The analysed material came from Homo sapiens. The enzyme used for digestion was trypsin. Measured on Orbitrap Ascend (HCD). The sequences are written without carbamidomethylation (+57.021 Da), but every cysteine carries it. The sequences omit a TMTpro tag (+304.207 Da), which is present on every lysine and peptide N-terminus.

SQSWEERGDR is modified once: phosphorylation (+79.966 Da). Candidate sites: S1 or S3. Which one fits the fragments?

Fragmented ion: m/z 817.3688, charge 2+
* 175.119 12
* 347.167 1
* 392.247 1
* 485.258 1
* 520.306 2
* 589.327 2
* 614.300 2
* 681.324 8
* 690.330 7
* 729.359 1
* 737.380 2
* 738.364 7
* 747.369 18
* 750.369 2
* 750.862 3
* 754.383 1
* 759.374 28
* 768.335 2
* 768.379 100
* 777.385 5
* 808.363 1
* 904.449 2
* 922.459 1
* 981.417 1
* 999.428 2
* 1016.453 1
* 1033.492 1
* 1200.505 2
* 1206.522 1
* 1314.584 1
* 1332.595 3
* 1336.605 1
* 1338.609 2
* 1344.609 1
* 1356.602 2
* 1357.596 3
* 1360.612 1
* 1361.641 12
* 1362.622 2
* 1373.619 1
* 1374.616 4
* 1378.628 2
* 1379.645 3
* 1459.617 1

The site is S3, and the peptide is written SQS(ph)WEERGDR. The evidence from b1+ at 392.247 and b2+ at 520.306 fits S3 and not S1.

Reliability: very high, 99%
Ions assigned:
precursor-H3PO4++	768.379
b9-H3PO4+	1361.641
y1+	175.119
b9-H3PO4++	681.324
b5-H3PO4+	904.449
b3-H3PO4+	589.327
b2+	520.306
y5-H2O+	614.300
b6-H3PO4+	1033.492
b1+	392.247
y3+	347.167
y4-H2O+	485.258
b9+	1459.617
y8-H3PO4+	1016.453
precursor-H2O++	808.363